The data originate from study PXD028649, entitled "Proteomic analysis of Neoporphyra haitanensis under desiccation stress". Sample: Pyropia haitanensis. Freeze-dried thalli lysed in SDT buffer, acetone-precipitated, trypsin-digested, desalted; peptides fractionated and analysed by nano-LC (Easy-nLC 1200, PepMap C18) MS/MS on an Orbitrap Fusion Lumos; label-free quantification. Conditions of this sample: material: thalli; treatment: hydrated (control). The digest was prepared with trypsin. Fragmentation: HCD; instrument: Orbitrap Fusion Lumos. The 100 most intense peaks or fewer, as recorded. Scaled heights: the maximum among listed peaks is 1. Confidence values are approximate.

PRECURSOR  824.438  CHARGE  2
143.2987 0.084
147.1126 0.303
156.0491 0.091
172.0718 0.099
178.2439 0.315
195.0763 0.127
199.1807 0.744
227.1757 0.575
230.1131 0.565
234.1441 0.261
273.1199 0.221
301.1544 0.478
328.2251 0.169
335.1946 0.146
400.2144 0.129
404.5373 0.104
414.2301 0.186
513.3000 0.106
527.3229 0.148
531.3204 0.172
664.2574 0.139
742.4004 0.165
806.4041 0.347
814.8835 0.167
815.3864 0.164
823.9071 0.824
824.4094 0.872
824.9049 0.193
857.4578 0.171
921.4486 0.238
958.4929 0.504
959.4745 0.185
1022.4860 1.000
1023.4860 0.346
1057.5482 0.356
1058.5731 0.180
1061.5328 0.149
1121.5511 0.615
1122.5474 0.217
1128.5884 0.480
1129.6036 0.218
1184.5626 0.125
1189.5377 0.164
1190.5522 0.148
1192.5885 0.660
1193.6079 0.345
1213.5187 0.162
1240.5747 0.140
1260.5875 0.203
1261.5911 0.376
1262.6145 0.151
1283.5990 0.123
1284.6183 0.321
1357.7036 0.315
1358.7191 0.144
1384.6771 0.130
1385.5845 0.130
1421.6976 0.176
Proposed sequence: IITQAVTDM[Oxidation]QGDLVK
How sure: confident
Competing matches: -
Modified residues: oxidation on M9
Explained intensity: 50%
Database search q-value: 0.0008
Residues whose order the peaks leave open: M9-Q10, G11-V14
Matched peaks: 147.1126 (y1), 199.1807 (a2), 227.1757 (b2), 230.1131 (int. TQ), 328.2251 (b3), 513.3000 (y5-H2O), 527.3229 (b5), 531.3204 (y5), 806.4041 (y7), 921.4486 (y8), 958.4929 (y9-CH4SO), 1022.4860 (y9), 1023.4860 (y9+i), 1057.5482 (y10-CH4SO), 1121.5511 (y10), 1122.5474 (y10+i), 1128.5884 (y11-CH4SO), 1192.5885 (y11), 1357.7036 (y13-CH4SO), 1384.6771 (b13-H2O), 1421.6976 (y13)